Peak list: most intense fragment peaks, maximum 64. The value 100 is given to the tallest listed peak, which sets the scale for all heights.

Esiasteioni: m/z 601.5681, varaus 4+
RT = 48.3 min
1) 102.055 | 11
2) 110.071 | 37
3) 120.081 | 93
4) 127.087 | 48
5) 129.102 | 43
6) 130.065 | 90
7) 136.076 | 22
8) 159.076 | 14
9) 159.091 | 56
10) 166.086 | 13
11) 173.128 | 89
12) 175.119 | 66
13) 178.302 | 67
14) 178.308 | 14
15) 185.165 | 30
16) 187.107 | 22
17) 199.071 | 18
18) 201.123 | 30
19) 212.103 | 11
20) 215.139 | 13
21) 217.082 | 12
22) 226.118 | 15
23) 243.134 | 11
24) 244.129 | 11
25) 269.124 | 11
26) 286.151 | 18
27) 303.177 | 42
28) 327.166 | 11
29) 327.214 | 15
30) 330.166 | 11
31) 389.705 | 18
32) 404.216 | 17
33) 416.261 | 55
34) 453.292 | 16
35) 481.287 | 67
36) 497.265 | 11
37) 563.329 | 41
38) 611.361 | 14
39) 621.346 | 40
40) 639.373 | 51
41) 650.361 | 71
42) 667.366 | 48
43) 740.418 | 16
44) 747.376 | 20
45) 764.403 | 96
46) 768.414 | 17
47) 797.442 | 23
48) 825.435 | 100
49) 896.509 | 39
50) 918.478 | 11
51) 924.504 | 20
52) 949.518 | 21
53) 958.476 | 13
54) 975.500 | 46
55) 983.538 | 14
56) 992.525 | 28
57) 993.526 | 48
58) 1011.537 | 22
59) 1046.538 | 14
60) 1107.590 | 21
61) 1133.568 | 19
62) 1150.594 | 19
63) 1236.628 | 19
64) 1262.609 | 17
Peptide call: RLGPGWTGVSIESAGK[+43.0058]NSFIQR
Posterior probability: 0.90
Next best: nothing close
Chemical formula: C105H167N33O32
Mass error: -0.9 ppm
Explained intensity: 78%
Backbone bonds with an ion: 15 of 21
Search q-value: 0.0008
Protein match: DnaJ homolog subfamily C member 10 (O3P69_013691, A0AAW0SR35)
Species: Scylla paramamosain
Measured neutral mass: 2402.243 Da
Order not fixed by the main ion series: R1-G3, P4-G5, I11-E12, S13-A14, G15-K16
Peak assignments: Imm-E at 102.06, Imm-F at 120.08, b2-NH3++ at 127.09, internal TG at 159.08, Imm-W at 159.09, internal SI-CO at 173.13, y1 at 175.12, internal VS at 187.11, internal ES-H2O at 199.07, internal SI at 201.12, internal GPG at 212.10, internal IE-CO at 215.14, internal ES at 217.08, internal GVS-H2O at 226.12, internal IE at 243.13, internal GVS at 244.13, y2-NH3 at 286.15, y2 at 303.18, b3 at 327.21, internal SIE at 330.17, b8-H2O++ at 404.22, y3 at 416.26, a5 at 453.29, b5 at 481.29, b10-H2O++ at 497.27, y4 at 563.33, a6 at 639.37, y5 at 650.36, b6 at 667.37, a7 at 740.42, y6-NH3 at 747.38, y6 at 764.40, b7 at 768.41, a8 at 797.44, b8 at 825.44, a9 at 896.51, y7-NH3 at 918.48, b9 at 924.50, y8-NH3 at 975.50, a10 at 983.54, y8 at 992.53, b10-H2O at 993.53, b10 at 1011.54, y9-NH3 at 1046.54, b11-NH3 at 1107.59, y10-NH3 at 1133.57, y10 at 1150.59, b12-NH3 at 1236.63, y11-NH3 at 1262.61

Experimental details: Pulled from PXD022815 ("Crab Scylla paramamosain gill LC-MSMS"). Sample from Scylla paramamosain. Digested with trypsin. Instrument used: Orbitrap Fusion Lumos. Fragmentation used: HCD.